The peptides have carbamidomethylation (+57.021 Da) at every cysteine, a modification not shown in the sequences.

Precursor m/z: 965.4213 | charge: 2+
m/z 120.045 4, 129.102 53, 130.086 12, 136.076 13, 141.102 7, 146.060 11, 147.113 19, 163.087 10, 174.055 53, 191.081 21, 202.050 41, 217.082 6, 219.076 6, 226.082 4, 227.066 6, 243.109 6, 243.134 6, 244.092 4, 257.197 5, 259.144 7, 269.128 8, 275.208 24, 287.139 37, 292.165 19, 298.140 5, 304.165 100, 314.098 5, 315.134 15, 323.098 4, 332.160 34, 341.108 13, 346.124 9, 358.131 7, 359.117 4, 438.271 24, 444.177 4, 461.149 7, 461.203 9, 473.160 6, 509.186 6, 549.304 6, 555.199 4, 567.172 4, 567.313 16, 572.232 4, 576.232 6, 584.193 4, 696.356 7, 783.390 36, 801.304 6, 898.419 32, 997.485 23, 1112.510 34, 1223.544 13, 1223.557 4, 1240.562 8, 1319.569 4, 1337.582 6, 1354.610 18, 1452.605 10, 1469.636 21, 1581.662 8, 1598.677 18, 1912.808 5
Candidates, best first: {"W[Dioxidation]LEDNQDVDSEEYKK": "high, 90%"}
Modified residues: dioxidation on W1
Molecular formula: C82H120N20O34
Precursor error: +0.2 ppm
Matched intensity: 72%
Measured neutral mass: 1928.828 Da
Order not shown by the fragments: W1-L2
Peak annotations:
m/z 120.045 4 = ?, 129.102 53 = y1-18, 130.086 12 = y1-17, 136.076 13 = immonium Y, 141.102 7 = ?, 146.060 11 = ?, 147.113 19 = y1, 163.087 10 = ?, 174.055 53 = ?, 191.081 21 = a1, 202.050 41 = ?, 217.082 6 = int(SE), 219.076 6 = ?, 226.082 4 = ?, 227.066 6 = ?, 243.109 6 = int(NQ), 243.134 6 = int(LE), 244.092 4 = int(QD), 257.197 5 = y2-18, 259.144 7 = ?, 269.128 8 = ?, 275.208 24 = y2, 287.139 37 = ?, 292.165 19 = int(YK), 298.140 5 = ?, 304.165 100 = a2, 314.098 5 = ?, 315.134 15 = ?, 323.098 4 = ?, 332.160 34 = b2, 341.108 13 = int(EDN-18), 346.124 9 = int(SEE), 358.131 7 = ?, 359.117 4 = int(EDN), 438.271 24 = y3, 444.177 4 = ?, 461.149 7 = int(DSEE), 461.203 9 = b3, 473.160 6 = int(DNQD), 509.186 6 = int(SEEY), 549.304 6 = y4-18, 555.199 4 = ?, 567.172 4 = ?, 567.313 16 = y4, 572.232 4 = ?, 576.232 6 = b4, 584.193 4 = ?, 696.356 7 = y5, 783.390 36 = y6, 801.304 6 = b6-17, 898.419 32 = y7, 997.485 23 = y8, 1112.510 34 = y9, 1223.544 13 = y10-17, 1223.557 4 = ?, 1240.562 8 = y10, 1319.569 4 = ?, 1337.582 6 = y11-17, 1354.610 18 = y11, 1452.605 10 = y12-17, 1469.636 21 = y12, 1581.662 8 = y13-17, 1598.677 18 = y13, 1912.808 5 = ?

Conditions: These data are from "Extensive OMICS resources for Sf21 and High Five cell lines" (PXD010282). Species listed for the study: Spodoptera frugiperda and Trichoplusia ni. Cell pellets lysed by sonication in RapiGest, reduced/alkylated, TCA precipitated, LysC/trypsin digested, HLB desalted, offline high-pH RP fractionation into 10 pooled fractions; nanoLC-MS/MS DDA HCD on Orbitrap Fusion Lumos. The proteins had been digested by trypsin. Fragment m/z values are singly charged equivalents where a charge could be assigned, and as recorded otherwise.